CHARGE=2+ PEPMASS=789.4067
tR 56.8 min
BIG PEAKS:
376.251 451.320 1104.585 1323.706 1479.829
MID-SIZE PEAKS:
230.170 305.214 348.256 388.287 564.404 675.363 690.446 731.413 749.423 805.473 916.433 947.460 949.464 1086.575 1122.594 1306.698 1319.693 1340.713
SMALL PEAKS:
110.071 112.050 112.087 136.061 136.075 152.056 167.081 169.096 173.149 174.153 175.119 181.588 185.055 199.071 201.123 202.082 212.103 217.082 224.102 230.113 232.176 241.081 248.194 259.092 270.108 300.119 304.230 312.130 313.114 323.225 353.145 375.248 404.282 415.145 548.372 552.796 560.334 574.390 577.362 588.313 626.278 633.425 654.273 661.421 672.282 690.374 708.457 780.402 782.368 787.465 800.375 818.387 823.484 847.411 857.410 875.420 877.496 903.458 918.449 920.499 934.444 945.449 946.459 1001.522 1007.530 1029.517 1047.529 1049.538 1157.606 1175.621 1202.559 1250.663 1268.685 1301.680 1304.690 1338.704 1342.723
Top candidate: [TMTpro]-APSDDGS[Phospho]LK[TMTpro]
Posterior probability: 0.99
Mods: a TMTpro tag on the N-terminus, phosphorylation on S7 and a TMTpro tag on K9 | Chemical formula: C52[13C]14H111N12[15N]4O25P | Calculated mass: 1576.7995 Da | Precursor mass error: -0.4 ppm | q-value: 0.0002 | Organism: Mus musculus | Neutral mass: 1576.799 Da
Peaks accounted for:
internal PSD: 300.119
tag ion: 305.214
a1: 348.256
b1: 376.251
internal PSDD: 415.145
y1: 451.320
y8-H3PO4++: 552.796
b3: 560.334
y2: 564.404
y3-H3PO4: 633.425
b4: 675.363
y4-H3PO4: 690.446
precursor-H2O++: 780.402
y5-H3PO4: 805.473
b6: 847.411
y5: 903.458
b7-H3PO4: 916.433
y6-H3PO4: 920.499
y7-H3PO4: 1007.530
b8-H3PO4: 1029.517
y8-H3PO4: 1104.585
y8: 1202.559

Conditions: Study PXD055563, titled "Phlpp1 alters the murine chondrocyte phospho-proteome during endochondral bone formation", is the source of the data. The biological source of the sample is Mus musculus. Sample conditions: material: chondrocytes; extract: phosphopeptide enriched (Fe-NTA); fraction: 03. The enzyme used for digestion was trypsin. Instrument for these spectra: Orbitrap Fusion Lumos.